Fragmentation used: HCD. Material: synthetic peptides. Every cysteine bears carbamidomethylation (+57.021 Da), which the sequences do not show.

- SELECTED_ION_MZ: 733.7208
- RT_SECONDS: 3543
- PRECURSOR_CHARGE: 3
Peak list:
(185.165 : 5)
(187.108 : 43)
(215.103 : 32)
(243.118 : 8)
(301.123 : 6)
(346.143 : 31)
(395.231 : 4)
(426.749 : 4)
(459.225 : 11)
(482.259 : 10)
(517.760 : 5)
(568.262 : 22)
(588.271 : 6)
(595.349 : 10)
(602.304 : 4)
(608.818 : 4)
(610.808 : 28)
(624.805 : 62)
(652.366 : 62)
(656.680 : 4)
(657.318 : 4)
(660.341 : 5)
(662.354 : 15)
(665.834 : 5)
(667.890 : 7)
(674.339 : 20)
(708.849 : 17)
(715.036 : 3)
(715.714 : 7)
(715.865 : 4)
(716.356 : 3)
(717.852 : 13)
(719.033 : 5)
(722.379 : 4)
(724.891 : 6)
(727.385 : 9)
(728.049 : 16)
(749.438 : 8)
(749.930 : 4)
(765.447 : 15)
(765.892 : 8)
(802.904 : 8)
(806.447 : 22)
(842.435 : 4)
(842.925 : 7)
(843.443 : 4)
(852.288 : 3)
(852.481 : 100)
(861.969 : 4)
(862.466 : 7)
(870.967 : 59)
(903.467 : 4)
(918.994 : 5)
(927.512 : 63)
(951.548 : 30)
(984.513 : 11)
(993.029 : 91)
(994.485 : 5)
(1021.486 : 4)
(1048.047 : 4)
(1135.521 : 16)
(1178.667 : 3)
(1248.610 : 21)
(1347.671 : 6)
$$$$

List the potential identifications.
1. DVMLENYRNLVSLGLSFTK, probability 99%

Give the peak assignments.
187.108 = a_2, 215.103 = b_2, 346.143 = b_3, 395.231 = y_3, 426.749 = y_8^2+, 459.225 = b_4, 482.259 = y_4, 568.262 = b_9^2+, 588.271 = b_5, 595.349 = y_5, 624.805 = b_10^2+, 652.366 = y_6, 662.354 = y_17^3+, 665.834 = b_11-NH3^2+, 667.890 = y_12^2+, 674.339 = b_11^2+, 708.849 = b_12-H2O^2+, 717.852 = b_12^2+, 728.049 = precursor-NH3^3+, 749.438 = y_13^2+, 765.447 = y_7, 765.892 = b_13-NH3^2+, 802.904 = b_14^2+, 806.447 = y_14^2+, 852.481 = y_8, 861.969 = y_15-H2O^2+, 862.466 = y_15-NH3^2+, 870.967 = y_15^2+, 918.994 = y_16-NH3^2+, 927.512 = y_16^2+, 951.548 = y_9, 984.513 = y_17-NH3^2+, 993.029 = y_17^2+, 1021.486 = b_8, 1135.521 = b_9, 1178.667 = y_11, 1248.610 = b_10, 1347.671 = b_11